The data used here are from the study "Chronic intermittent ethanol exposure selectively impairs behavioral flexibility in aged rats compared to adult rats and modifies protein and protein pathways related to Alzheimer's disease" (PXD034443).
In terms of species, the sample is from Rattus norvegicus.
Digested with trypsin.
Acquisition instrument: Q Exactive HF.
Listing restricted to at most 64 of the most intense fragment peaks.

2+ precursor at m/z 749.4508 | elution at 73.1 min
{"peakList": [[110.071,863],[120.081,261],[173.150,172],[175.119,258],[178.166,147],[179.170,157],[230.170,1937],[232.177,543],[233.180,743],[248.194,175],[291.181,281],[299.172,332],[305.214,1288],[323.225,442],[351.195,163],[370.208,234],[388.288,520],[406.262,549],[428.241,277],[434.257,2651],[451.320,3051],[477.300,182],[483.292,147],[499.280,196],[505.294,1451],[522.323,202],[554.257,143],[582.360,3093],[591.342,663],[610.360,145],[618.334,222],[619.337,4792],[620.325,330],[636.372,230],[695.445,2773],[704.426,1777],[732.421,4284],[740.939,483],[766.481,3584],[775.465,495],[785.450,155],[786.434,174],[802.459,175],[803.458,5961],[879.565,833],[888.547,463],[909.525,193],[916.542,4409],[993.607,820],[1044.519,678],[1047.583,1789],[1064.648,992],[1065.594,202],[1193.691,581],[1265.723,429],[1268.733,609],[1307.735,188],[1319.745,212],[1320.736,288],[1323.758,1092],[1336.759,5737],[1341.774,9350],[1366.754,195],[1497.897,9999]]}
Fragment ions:
y1 +K[+304.2071]: 451.320
y2 +M: 582.360
y3 +L: 695.445
y4 +A: 766.481
y5 +I: 879.565
y6 +N: 993.607
y7 +A: 1064.648
b1 +[+304.2071]-E: 434.257
b2 +A: 505.294
b3 +N: 619.337
b4 +I: 732.421
b5 +A: 803.458
b6 +L: 916.542
b7 +M: 1047.583
b5-H2O: 785.450
b5-NH3: 786.434
a1: 406.262
a2: 477.300
a3: 591.342
a4: 704.426
a5: 775.465
a6: 888.547
precursor-NH3 2+: 740.939
precursor: 1497.897
int(ANI): 299.172
int(ANIA): 370.208
intact tag: 305.214
Top hit: [+304.2071]-EANIALMK[+304.2071] - very strong
Theoretical neutral mass: 1496.8882 Da
Precursor error: -0.8 ppm
Explained intensity: 67%
Protein: Glutathione S-transferase A6 (Gsta6, Q6AXY0)
Position in protein: 118-125
Taxon: Rattus norvegicus
Precursor neutral mass: 1496.887 Da
Order not shown by the fragments: none